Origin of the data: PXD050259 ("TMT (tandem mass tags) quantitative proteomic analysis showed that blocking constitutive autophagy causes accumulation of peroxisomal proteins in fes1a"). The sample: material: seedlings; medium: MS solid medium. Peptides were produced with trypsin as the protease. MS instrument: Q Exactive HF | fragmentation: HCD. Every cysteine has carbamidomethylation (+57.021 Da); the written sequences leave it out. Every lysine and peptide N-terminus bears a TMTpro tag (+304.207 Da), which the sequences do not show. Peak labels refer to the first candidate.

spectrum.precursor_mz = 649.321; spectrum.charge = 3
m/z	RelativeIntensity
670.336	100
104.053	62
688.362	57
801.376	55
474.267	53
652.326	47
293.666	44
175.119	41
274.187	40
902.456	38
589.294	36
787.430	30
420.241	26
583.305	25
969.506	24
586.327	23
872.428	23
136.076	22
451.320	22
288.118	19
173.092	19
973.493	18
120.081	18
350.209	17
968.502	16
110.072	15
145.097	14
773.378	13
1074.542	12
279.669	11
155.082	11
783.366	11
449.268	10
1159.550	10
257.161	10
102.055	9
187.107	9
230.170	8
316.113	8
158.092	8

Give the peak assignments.
175.119: y1 +R
274.187: y2 +V
474.267: y4 +AE
589.294: y5 +D
688.362: y6 +V
787.430: y7 +V
902.456: y8 +D
973.493: y9 +A
1074.542: y10 +T
420.241: b1 +D
583.305: b2 +Y
670.336: b3 +S
801.376: b4 +M
158.092: y1-NH3
257.161: y2-NH3
652.326: b3-H2O
783.366: b4-H2O
773.378: a4
145.097: int. AT-CO
155.082: int. AT-H2O
173.092: int. AT
288.118: int. TAD
316.113: int. DAE
102.055: immonium E
104.053: immonium M
136.076: immonium Y

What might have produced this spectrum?
DYSMATADVVDAEVR (prob. 99%)

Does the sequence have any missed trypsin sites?
There are none.